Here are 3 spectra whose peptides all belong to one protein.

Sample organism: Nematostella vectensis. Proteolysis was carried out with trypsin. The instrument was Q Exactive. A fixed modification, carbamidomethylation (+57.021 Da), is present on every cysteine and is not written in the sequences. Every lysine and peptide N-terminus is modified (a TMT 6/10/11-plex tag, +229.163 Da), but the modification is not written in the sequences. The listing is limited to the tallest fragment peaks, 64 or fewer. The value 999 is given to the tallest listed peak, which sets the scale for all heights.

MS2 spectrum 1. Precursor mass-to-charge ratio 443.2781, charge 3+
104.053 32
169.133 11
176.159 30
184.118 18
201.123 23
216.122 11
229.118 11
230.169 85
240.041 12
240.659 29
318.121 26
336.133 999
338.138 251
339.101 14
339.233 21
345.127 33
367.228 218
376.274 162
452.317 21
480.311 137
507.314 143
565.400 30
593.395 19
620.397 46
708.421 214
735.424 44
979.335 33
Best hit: HLLDLMK 99%
Peak labels:
104.053 32 immonium M
169.133 11 ?
176.159 30 ?
184.118 18 b1++
201.123 23 int LD-CO
216.122 11 ?
229.118 11 int LD
230.169 85 tag ion
240.041 12 ?
240.659 29 b2++
318.121 26 ?
336.133 999 ?
338.138 251 ?
339.101 14 ?
339.233 21 a1
345.127 33 ?
367.228 218 b1
376.274 162 y1
452.317 21 a2
480.311 137 b2
507.314 143 y2
565.400 30 a3
593.395 19 b3
620.397 46 y3
708.421 214 b4
735.424 44 y4
979.335 33 ?

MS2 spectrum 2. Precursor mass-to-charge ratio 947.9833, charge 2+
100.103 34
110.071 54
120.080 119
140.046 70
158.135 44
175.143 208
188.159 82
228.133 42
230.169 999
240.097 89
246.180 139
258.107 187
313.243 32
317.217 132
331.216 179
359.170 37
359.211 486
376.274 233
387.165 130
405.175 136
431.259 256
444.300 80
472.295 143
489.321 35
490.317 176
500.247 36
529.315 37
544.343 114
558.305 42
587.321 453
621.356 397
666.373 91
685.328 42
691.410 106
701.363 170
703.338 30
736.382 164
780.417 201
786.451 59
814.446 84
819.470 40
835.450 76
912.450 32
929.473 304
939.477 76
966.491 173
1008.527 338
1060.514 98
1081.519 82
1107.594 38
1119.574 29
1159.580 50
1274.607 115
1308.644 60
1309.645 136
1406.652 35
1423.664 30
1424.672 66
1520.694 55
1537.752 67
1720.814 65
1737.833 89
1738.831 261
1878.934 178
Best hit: EIDNLDMVDMNK 99%
Peak labels:
100.103 34 ?
110.071 54 ?
120.080 119 ?
140.046 70 ?
158.135 44 ?
175.143 208 ?
188.159 82 ?
228.133 42 int NL
230.169 999 tag ion
240.097 89 ?
246.180 139 ?
258.107 187 ?
313.243 32 ?
317.217 132 ?
331.216 179 a1
359.170 37 ?
359.211 486 b1
376.274 233 y1
387.165 130 ?
405.175 136 ?
431.259 256 ?
444.300 80 a2
472.295 143 b2
489.321 35 ?
490.317 176 y2
500.247 36 ?
529.315 37 ?
544.343 114 ?
558.305 42 ?
587.321 453 b3
621.356 397 y3
666.373 91 ?
685.328 42 ?
691.410 106 ?
701.363 170 b4
703.338 30 y10-H2O++
736.382 164 y4
780.417 201 ?
786.451 59 a5
814.446 84 b5
819.470 40 ?
835.450 76 y5
912.450 32 b6-NH3
929.473 304 b6
939.477 76 precursor-NH3++
966.491 173 y6
1008.527 338 ?
1060.514 98 b7
1081.519 82 y7
1107.594 38 ?
1119.574 29 ?
1159.580 50 b8
1274.607 115 b9
1308.644 60 y9
1309.645 136 ?
1406.652 35 y10-NH3
1423.664 30 y10
1424.672 66 ?
1520.694 55 ?
1537.752 67 ?
1720.814 65 ?
1737.833 89 ?
1738.831 261 ?
1878.934 178 ?

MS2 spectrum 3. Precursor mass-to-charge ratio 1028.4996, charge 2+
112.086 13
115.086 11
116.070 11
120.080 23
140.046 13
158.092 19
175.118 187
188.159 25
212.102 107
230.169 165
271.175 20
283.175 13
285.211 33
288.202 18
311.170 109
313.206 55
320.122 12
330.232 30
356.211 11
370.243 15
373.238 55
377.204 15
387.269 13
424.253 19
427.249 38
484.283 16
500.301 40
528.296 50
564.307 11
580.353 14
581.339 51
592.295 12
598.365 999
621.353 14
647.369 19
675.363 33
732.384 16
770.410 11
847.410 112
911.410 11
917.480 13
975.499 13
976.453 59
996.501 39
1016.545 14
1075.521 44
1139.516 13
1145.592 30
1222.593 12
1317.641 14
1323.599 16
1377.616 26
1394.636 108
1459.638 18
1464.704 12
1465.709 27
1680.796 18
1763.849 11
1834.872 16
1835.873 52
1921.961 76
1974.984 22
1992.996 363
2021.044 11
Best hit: M(ox)NTFGDEVFGDPNVLR 99%
Peak labels:
112.086 13 immonium R-NH3
115.086 11 ?
116.070 11 ?
120.080 23 immonium F
140.046 13 ?
158.092 19 y1-NH3
175.118 187 y1
188.159 25 ?
212.102 107 int PN
230.169 165 tag ion
271.175 20 y2-NH3
283.175 13 ?
285.211 33 ?
288.202 18 y2
311.170 109 int PNV
313.206 55 ?
320.122 12 int FGD
330.232 30 ?
356.211 11 ?
370.243 15 y3-NH3
373.238 55 ?
377.204 15 b1
387.269 13 y3
424.253 19 int PNVL
427.249 38 b2-CH4SO
484.283 16 y4-NH3
500.301 40 ?
528.296 50 b3-CH4SO
564.307 11 ?
580.353 14 ?
581.339 51 y5-NH3
592.295 12 b3
598.365 999 y5
621.353 14 ?
647.369 19 ?
675.363 33 b4-CH4SO
732.384 16 b5-CH4SO
770.410 11 y7
847.410 112 b6-CH4SO
911.410 11 b6
917.480 13 y8
975.499 13 ?
976.453 59 b7-CH4SO
996.501 39 precursor-CH4SO++
1016.545 14 y9
1075.521 44 b8-CH4SO
1139.516 13 b8
1145.592 30 y10
1222.593 12 b9-CH4SO
1317.641 14 y12
1323.599 16 ?
1377.616 26 ?
1394.636 108 b11-CH4SO
1459.638 18 ?
1464.704 12 y13
1465.709 27 ?
1680.796 18 ?
1763.849 11 ?
1834.872 16 ?
1835.873 52 ?
1921.961 76 ?
1974.984 22 ?
1992.996 363 ?
2021.044 11 ?

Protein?
Laminin subunit gamma-1 (NEMVEDRAFT_v1g119462, A7SIF3).